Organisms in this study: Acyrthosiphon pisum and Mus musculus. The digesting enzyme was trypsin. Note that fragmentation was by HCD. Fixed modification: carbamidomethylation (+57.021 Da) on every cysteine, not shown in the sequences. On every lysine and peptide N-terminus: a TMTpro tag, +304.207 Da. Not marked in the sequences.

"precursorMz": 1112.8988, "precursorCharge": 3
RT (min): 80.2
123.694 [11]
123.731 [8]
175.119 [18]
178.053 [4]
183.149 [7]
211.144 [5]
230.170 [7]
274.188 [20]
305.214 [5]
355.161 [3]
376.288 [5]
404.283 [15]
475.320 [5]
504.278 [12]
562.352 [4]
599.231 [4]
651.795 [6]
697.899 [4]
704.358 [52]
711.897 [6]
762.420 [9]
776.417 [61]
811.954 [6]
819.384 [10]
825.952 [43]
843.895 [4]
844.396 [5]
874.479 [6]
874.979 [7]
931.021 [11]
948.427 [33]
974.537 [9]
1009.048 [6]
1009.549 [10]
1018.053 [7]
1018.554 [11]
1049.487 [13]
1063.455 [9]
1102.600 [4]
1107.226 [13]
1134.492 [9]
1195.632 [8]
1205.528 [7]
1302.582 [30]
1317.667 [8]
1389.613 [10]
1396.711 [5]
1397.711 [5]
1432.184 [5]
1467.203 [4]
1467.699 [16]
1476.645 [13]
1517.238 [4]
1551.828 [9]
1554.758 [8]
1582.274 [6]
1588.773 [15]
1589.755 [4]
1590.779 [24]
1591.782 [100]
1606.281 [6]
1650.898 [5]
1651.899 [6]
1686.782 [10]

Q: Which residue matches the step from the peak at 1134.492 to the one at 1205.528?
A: It works out to 71.036, which fits alanine (A) (residue mass 71.037).

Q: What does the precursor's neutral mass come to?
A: Mass (neutral) 3335.675 Da, computed as (m/z − 1.00728) × 3.

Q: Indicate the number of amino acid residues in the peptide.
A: It has 28 residues.

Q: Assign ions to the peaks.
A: 175.119 y1 | 183.149 internal-PL-CO | 211.144 internal-PL | 274.188 y2 | 305.214 tag ion | 355.161 internal-PAAD | 376.288 a1 | 404.283 b1 | 475.320 b2 | 504.278 y4 | 562.352 b3 | 599.231 internal-PAADED | 651.795 y12²⁺ | 704.358 y6 | 711.897 b10²⁺ | 776.417 b11²⁺ | 819.384 y7 | 825.952 b12²⁺ | 843.895 y16²⁺ | 844.396 y16²⁺ iso1 | 874.479 b13²⁺ | 874.979 b13²⁺ iso1 | 931.021 b14²⁺ | 948.427 y8 | 974.537 b15²⁺ | 1009.048 b16-H2O²⁺ | 1009.549 b16-H2O²⁺ iso1 | 1018.053 b16²⁺ | 1018.554 b16²⁺ iso1 | 1063.455 y9 | 1107.226 parent-NH3³⁺ | 1134.492 y10 | 1205.528 y11 | 1302.582 y12 | 1389.613 y13 | 1467.203 y27²⁺ | 1476.645 y14 | 1551.828 b11 | 1650.898 b12 | 1651.899 b12 iso1 | 1686.782 y16

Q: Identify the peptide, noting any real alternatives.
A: VASFQRLCGVEVPLSSPAADEDAETEVR (confidence 0.99)